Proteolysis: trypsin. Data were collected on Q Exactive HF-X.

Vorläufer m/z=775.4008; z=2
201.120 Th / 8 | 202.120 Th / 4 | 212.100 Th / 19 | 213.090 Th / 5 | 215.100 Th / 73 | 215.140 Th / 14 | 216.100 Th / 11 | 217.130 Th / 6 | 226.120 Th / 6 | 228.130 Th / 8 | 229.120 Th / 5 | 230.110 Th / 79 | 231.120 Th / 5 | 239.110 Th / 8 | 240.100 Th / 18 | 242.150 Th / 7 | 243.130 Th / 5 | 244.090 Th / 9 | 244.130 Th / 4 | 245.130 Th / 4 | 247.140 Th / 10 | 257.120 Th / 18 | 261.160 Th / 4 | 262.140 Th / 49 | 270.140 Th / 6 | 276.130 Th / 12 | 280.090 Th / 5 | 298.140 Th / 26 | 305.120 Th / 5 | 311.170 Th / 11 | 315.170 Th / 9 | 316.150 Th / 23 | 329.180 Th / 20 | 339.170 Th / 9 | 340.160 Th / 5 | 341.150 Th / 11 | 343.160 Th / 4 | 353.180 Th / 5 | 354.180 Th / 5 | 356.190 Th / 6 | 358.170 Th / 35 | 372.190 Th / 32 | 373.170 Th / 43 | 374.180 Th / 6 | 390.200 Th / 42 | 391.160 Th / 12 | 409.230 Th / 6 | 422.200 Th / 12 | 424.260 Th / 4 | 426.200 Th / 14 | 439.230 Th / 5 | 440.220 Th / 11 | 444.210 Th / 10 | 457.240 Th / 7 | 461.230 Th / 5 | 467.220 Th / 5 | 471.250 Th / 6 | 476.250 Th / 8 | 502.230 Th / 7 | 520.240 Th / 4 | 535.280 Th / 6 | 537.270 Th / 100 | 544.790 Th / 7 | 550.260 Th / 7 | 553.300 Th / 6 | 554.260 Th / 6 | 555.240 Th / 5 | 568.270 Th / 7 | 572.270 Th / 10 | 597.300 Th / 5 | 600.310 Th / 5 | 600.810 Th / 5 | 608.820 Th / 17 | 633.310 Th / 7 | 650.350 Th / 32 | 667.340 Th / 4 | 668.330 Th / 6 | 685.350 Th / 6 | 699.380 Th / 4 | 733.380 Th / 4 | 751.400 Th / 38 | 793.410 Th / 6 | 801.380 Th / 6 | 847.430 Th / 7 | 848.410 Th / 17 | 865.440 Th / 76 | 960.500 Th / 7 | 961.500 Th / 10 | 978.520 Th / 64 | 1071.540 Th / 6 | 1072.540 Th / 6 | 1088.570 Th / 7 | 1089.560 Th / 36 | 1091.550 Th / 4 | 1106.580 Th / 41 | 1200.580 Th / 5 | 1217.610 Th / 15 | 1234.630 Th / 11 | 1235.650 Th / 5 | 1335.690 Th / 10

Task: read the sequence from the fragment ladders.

A neutral mass of 1548.787 Da follows from the precursor at m/z 775.4008 with charge 2+.

For the y series, read from the C-terminus and start from water plus a proton (19.018):
y2 262.140: +243.122 = a gap that may be D + K, or R + S (this step gives no order)
y3 390.200: +128.060 = Q
y4 537.270: +147.070 = F
y5 650.350: +113.080 = L/I
y6 751.400: +101.050 = T
y7 865.440: +114.040 = N
y8 978.520: +113.080 = L/I
y9 1106.580: +128.060 = Q
y10 1234.630: +128.050 = Q
y11 1335.690: +101.060 = T
Last y ion to whole peptide (MH+): 214.10 = a gap that may be D + V (this step gives no order)

b ions, from the N-terminus, starting at a proton (1.007):
b2 215.100: +214.093 = a gap that may be D + V (this step gives no order)
b3 316.150: +101.050 = T
b4 444.210: +128.060 = Q
b5 572.270: +128.060 = Q
b6 685.350: +113.080 = L/I

Reading, N- to C-terminus: <gap 214.093>TQQLNTLFQ<gap 243.122> (unresolved stretches are given as masses). I and L are not distinguished.

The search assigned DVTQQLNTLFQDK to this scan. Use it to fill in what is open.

- DV: calculated 214.095, observed 214.093
- DK: calculated 243.122, observed 243.122
Total: 1548.778 Da calculated, 1548.787 Da from the precursor.

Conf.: 0.99
Ion assignments: b2 at 215.10, int TL at 215.14, int QL at 242.15, y2-18 at 244.13, int LF at 261.16, y2 at 262.14, b3-18 at 298.14, int VTQ-18 at 311.17, b3 at 316.15, int VTQ at 329.18, int TQQ-18 at 340.16, int QLN at 356.19, int TQQ at 358.17, y3-18 at 372.19, y3-17 at 373.17, y3 at 390.20, int FQD at 391.16, b4-18 at 426.20, b4 at 444.21, int VTQQ at 457.24, int NTLF at 476.25, y4-17 at 520.24, y4 at 537.27, y9-18(2+) at 544.79, b5-18 at 554.26, b5-17 at 555.24, b5 at 572.27, y10-18(2+) at 608.82, y5 at 650.35, b6-18 at 667.34, b6-17 at 668.33, b6 at 685.35, y6-18 at 733.38, y6 at 751.40, y7-18 at 847.43, y7-17 at 848.41, y7 at 865.44, y8-18 at 960.50, y8-17 at 961.50, y8 at 978.52, y9-18 at 1088.57, y9-17 at 1089.56, y9 at 1106.58, y10-17 at 1217.61, y10 at 1234.63, y11 at 1335.69